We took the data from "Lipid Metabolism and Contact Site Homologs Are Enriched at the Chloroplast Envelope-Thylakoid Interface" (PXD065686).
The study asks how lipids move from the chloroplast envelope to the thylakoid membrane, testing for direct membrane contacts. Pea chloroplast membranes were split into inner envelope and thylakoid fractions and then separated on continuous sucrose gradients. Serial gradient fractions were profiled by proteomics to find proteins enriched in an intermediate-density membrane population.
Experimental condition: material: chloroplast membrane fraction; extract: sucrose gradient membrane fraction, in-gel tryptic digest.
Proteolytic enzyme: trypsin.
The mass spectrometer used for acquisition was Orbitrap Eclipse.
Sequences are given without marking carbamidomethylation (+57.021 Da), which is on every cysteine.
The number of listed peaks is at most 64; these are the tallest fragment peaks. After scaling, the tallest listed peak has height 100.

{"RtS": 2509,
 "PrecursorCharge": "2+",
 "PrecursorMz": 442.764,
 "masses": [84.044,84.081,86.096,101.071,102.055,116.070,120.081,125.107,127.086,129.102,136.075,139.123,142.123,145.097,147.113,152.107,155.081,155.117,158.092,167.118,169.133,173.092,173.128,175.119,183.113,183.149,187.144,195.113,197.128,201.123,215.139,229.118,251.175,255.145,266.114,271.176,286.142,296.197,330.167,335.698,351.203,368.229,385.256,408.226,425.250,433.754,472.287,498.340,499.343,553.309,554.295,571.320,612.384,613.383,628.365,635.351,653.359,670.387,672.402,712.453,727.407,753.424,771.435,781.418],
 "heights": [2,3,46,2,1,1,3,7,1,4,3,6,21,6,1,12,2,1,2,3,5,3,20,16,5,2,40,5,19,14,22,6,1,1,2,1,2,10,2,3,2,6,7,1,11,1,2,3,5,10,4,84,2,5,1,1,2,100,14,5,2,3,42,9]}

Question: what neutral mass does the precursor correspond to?
That works out to 883.513 Da: (m/z − 1.00728) × 2.

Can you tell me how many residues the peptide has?
8 residues in total.

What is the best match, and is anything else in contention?
LTVEGPLR 0.99

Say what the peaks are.
y6 = 670.387, y5 = 571.320, L/I immonium = 86.096, y7 = 771.435, a2 = 187.144, b2 = 215.139, int(TV-CO) = 173.128, b2-H2O = 197.128, y1 = 175.119, int(TV) = 201.123, y4-NH3 = 425.250, y5-H2O = 553.309, b3-H2O = 296.197, y3 = 385.256, int(VE) = 229.118, y3-NH3 = 368.229, int(TV-H2O) = 183.113, y5-NH3 = 554.295, y7-H2O = 753.424, y6++ = 335.698, E-H2O immonium = 84.044, y6-NH3 = 653.359, y1-NH3 = 158.092, int(TVE) = 330.167, int(GP) = 155.081, E immonium = 102.055, int(GP-CO) = 127.086, precursor-H2O++ = 433.754, y2-NH3 = 271.176

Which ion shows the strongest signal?
At m/z 670.387 the ion is y6, which denotes the last 6 residues (VEGPLR), charge 1+.

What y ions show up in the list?
y1, y3, y5, y6 and y7.